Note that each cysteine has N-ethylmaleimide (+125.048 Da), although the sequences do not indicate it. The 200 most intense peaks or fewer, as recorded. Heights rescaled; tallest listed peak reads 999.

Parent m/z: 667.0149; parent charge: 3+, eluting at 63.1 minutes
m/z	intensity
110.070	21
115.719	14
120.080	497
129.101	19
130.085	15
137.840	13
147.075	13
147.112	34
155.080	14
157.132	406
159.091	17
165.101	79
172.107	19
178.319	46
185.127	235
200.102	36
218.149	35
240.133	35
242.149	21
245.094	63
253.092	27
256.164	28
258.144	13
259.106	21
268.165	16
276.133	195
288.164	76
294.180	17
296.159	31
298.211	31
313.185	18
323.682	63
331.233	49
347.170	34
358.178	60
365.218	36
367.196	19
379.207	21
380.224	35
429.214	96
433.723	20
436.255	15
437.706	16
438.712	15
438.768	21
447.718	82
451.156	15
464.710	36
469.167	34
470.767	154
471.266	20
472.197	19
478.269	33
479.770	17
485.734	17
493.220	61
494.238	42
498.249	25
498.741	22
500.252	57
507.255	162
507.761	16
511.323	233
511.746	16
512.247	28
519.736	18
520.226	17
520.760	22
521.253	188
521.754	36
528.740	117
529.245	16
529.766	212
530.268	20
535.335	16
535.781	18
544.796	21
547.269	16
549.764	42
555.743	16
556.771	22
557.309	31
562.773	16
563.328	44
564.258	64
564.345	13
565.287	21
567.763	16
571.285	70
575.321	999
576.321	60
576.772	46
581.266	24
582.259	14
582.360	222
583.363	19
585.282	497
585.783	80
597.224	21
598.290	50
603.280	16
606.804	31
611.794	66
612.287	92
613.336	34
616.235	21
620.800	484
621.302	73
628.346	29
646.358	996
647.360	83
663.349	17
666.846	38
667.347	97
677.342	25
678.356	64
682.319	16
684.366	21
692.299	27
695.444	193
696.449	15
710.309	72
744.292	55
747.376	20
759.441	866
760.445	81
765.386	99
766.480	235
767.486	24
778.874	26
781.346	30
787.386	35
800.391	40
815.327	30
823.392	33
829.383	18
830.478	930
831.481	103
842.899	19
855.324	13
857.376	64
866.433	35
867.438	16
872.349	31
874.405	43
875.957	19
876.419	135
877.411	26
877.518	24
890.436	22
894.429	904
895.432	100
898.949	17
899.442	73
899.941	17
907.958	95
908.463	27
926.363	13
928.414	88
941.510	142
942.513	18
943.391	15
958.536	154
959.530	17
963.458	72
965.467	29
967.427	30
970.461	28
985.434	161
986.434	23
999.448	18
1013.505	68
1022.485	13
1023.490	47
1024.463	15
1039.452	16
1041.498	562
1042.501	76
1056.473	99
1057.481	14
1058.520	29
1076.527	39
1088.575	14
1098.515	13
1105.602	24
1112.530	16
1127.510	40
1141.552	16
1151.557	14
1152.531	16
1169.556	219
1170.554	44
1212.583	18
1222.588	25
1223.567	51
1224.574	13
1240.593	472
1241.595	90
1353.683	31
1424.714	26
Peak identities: {"147.112": "y1+ +K", "218.149": "y2+ +A", "331.233": "y3+ +L", "478.269": "y4+ +M(+15.99)", "575.321": "y5+ +P", "288.164": "y5++", "646.358": "y6+ +A", "323.682": "y6++", "759.441": "y7+ +I", "380.224": "y7++", "830.478": "y8+ +A", "958.536": "y9+ +Q", "479.770": "y9++", "1105.602": "y10+ +F", "787.386": "y14++", "907.958": "y16++ +LQ", "185.127": "b2+ +AI", "298.211": "b3+ +L", "563.328": "b5+ +QH", "678.356": "b6+ +D", "765.386": "b7+ +S", "894.429": "b8+ +E", "447.718": "b8++", "1041.498": "b9+ +F", "521.253": "b9++", "1169.556": "b10+ +Q", "585.282": "b10++", "1240.593": "b11+ +A", "620.800": "b11++", "1353.683": "b12+ +I", "677.342": "b12++", "1424.714": "b13+ +A", "129.101": "y1-H2O+", "130.085": "y1-NH3+", "511.323": "y5-CH4SO+", "256.164": "y5-CH4SO++", "582.360": "y6-CH4SO+", "695.444": "y7-CH4SO+", "766.480": "y8-CH4SO+", "941.510": "y9-NH3+", "1088.575": "y10-NH3+", "544.796": "y10-NH3++", "778.874": "y14-NH3++", "842.899": "y15-NH3++", "875.957": "y16-CH4SO++", "898.949": "y16-H2O++", "899.442": "y16-NH3++", "747.376": "b7-H2O+", "876.419": "b8-H2O+", "1023.490": "b9-H2O+", "1024.463": "b9-NH3+", "512.247": "b9-H2O++", "1152.531": "b10-NH3+", "576.772": "b10-NH3++", "1222.588": "b11-H2O+", "1223.567": "b11-NH3+", "611.794": "b11-H2O++", "612.287": "b11-NH3++", "157.132": "a2+", "535.335": "a5+", "866.433": "a8+", "1013.505": "a9+", "172.107": "internal QA-CO", "200.102": "internal QA", "242.149": "internal LQ", "245.094": "internal PM(+15.99)", "253.092": "internal HD", "276.133": "internal FQ", "313.185": "internal QAI", "347.170": "internal FQA", "358.178": "internal PM(+15.99)L", "379.207": "internal LQH", "429.214": "internal IAPM(+15.99)", "469.167": "internal HDSE", "110.070": "immonium H", "120.080": "immonium F", "521.754": "b9++ isotope", "576.321": "y5+ isotope", "583.363": "y6-CH4SO+ isotope", "585.783": "b10++ isotope", "621.302": "b11++ isotope", "647.360": "y6+ isotope", "696.449": "y7-CH4SO+ isotope", "760.445": "y7+ isotope", "767.486": "y8-CH4SO+ isotope", "831.481": "y8+ isotope", "867.438": "a8+ isotope", "895.432": "b8+ isotope", "899.941": "y16-NH3++ isotope", "908.463": "y16++ isotope", "942.513": "y9-NH3+ isotope", "1042.501": "b9+ isotope", "1170.554": "b10+ isotope", "1224.574": "b11-NH3+ isotope", "1241.595": "b11+ isotope"}
Match: AILQHDSEFQAIAPM(+15.99)LAK, 99%
Modifications: oxidation on M15
Elemental formula: C89H143N23O27S
Calculated monoisotopic mass: 1998.0244 Da
Precursor mass error: -0.8 ppm
Intensity explained: 78%
Neutral mass: 1998.023 Da
Residues whose order the peaks leave open: A1-I2

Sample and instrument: Species listed for the study: Yarrowia lipolytica and Rhodotorula toruloides. The sample: strain: IFO0880; material: cells; method: label-free data-dependent acquisition, Orbitrap Fusion Lumos. Peptides were produced with trypsin as the protease. MS2 fragmentation method: HCD.